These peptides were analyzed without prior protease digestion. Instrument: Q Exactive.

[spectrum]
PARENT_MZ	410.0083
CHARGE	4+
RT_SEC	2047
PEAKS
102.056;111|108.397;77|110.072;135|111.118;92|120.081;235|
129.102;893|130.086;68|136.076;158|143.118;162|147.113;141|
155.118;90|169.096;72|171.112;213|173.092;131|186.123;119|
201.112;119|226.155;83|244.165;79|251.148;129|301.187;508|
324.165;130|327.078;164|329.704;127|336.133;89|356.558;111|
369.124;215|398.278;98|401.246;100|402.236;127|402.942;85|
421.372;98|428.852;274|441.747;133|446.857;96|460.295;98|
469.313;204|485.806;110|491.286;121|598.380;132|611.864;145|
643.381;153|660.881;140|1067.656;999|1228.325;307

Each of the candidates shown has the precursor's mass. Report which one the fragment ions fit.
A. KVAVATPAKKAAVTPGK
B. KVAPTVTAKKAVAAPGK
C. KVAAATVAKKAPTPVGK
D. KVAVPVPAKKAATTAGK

The answer is A, KVAVATPAKKAAVTPGK. Matched b and y ions stand at 9 for A, 2 for B, 1 for C and 2 for D.

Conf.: 99%
Interpreted peaks:
ion	m/z
y1-H2O	129.10
y1-NH3	130.09
y1	147.11
y2-H2O	186.12
b5-H2O++	226.16
y3	301.19
y11+++	356.56
b4	398.28
y4	402.24
b5	469.31
y10++	485.81
y13-NH3++	611.86
y7	643.38
y11	1067.66